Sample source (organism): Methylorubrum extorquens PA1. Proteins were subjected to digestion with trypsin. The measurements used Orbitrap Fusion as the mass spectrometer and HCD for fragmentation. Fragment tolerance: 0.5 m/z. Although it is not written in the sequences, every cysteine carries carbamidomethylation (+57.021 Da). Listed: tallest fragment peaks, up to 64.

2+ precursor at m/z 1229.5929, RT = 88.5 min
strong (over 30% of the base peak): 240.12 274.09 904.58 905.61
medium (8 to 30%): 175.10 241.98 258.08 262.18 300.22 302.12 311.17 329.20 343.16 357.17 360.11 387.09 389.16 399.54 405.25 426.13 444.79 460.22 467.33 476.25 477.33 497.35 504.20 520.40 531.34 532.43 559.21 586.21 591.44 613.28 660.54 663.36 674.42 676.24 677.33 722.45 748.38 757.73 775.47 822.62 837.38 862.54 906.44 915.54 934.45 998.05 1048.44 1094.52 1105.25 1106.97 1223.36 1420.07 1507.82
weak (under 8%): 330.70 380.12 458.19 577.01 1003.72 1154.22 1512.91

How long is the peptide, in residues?
Number of residues: 23.

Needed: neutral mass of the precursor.
2457.171 Da, found by subtracting 1.00728 from the m/z and multiplying the difference by 2.

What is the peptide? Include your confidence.
1. GSLVFSTTSAYDPEVPFEAADVR (very high)

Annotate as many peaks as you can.
175.10: y1+
274.09: y2+
389.16: y3+
460.22: y4+
531.34: y5+
904.58: y8+
1003.72: y9+
1507.82: y13+
258.08: b3+
357.17: b4+
504.20: b5+
240.12: b3-H2O+
674.42: b7-H2O+
329.20: a4+
476.25: a5+
934.45: y17++ or b10-NH3+
532.43: y5+ 13C

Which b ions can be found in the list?
b3, b4 and b5.

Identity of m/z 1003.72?
At m/z 1003.72 the ion is y9+, which denotes the last 9 residues (VPFEAADVR), charge 1+.